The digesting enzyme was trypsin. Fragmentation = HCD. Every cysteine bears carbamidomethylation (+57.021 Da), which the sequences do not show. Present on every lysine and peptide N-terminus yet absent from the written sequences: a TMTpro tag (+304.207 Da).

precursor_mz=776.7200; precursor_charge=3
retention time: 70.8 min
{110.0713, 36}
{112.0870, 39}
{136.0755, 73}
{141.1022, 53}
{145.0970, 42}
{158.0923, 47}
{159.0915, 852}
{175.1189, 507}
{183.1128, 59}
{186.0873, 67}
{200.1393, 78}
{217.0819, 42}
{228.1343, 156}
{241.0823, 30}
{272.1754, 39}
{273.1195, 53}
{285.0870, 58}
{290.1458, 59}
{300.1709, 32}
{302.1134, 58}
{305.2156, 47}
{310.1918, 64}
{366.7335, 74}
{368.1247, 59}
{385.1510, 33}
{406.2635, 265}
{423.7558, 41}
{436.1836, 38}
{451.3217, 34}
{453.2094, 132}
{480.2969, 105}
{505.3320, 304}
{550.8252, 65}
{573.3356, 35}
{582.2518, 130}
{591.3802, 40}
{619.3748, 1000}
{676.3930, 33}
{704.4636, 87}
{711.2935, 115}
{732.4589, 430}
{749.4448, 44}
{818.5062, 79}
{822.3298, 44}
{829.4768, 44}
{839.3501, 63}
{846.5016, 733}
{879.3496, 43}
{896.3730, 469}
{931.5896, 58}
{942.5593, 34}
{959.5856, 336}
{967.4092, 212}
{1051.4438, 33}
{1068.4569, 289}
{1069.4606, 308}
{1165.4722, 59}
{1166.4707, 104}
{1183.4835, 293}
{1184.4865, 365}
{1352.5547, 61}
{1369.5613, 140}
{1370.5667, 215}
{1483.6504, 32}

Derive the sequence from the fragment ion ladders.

Taking the precursor at m/z 776.7200 with its charge of 3+, we get a neutral mass of 2327.138 Da.

From the C-terminus, the y series, with water plus one proton (19.018) as its origin:
y1 175.1189: +156.1011 = R
y2 290.1458: +115.0269 = D
y3 453.2094: +163.0636 = Y
y4 582.2518: +129.0424 = E
y5 711.2935: +129.0417 = E
y6 839.3501: +128.0566 = Q
y7 896.3730: +57.0229 = G
y8 967.4092: +71.0362 = A
y9 1068.4569: +101.0477 = T
y10 1183.4835: +115.0266 = D
y11 1369.5613: +186.0778 = W
MH+ exceeds the last y ion by 958.58, corresponding to an unresolved gap

Reading the b ions from the N-terminus, with a proton (1.007) as the start:
b1 406.2635: +405.2562 = T with the terminal +304.21
b2 505.3320: +99.0685 = V
b3 619.3748: +114.0428 = N
b4 732.4589: +113.0841 = L/I
b5 846.5016: +114.0427 = N
b6 959.5856: +113.0840 = L/I

This spectrum was matched to TVNLNLWDTAGQEEYDR, which has a computed mass of 2327.135 Da. The steps do not tell L from I, so the letters chosen there are not shown by the ladders.

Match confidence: very high, 99%
Fragment assignments: R-NH3 immonium (112.0870), Y immonium (136.0755), y1-NH3 (158.0923), W immonium (159.0915), y1 (175.1189), int(GQ) (186.0873), int(NL-CO) (200.1393), int(DT) (217.0819), int(NL) (228.1343), int(LW-CO) (272.1754), y2-NH3 (273.1195), y2 (290.1458), int(LW) (300.1709), int(WD) (302.1134), whole tag (305.2156), b1 (406.2635), y3-NH3 (436.1836), y3 (453.2094), b2 (505.3320), y4 (582.2518), a3 (591.3802), b3 (619.3748), a4 (704.4636), y5 (711.2935), b4 (732.4589), a5 (818.5062), y6-NH3 (822.3298), b5-NH3 (829.4768), y6 (839.3501), b5 (846.5016), y7-NH3 (879.3496), y7 (896.3730), a6 (931.5896), b6-NH3 (942.5593), b6 (959.5856), y8 (967.4092), y9-NH3 (1051.4438), y9 (1068.4569), y9+i (1069.4606), y10-H2O (1165.4722), y10-NH3 (1166.4707), y10 (1183.4835), y10+i (1184.4865), y11-NH3 (1352.5547), y11 (1369.5613), y11+i (1370.5667)